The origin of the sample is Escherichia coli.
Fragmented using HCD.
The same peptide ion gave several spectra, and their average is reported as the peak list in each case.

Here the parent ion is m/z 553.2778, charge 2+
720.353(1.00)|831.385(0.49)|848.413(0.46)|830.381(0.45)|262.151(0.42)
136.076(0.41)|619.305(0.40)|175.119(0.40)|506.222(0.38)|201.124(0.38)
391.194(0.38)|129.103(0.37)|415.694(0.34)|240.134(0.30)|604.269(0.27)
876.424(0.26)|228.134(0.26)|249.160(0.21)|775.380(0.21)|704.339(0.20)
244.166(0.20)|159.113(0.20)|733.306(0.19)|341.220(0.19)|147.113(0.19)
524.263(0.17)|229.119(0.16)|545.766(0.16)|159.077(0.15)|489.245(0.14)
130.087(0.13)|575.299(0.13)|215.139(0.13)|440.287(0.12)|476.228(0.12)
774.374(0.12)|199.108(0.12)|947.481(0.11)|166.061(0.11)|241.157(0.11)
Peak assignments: 159.077 b2 | 175.119 y1 | 201.124 internal LD-CO | 215.139 internal TL | 228.134 internal VQ | 229.119 internal LD | 240.134 b3-H2O | 262.151 y2 | 391.194 y3 | 506.222 y4 | 619.305 y5 | 720.353 y6 | 831.385 y7-NH3 | 848.413 y7 | 947.481 y8
Candidate: ASVQTLDESR
Certainty: 0.99
Alternatives: none
Elemental formula: C44H76N14O19
Intensity explained: 51%
Protein match: Probable acrylyl-CoA reductase AcuI (acuI, P26646)
Protein positions: 15-24
Taxon: Escherichia coli
Order taken from the database: A1-S2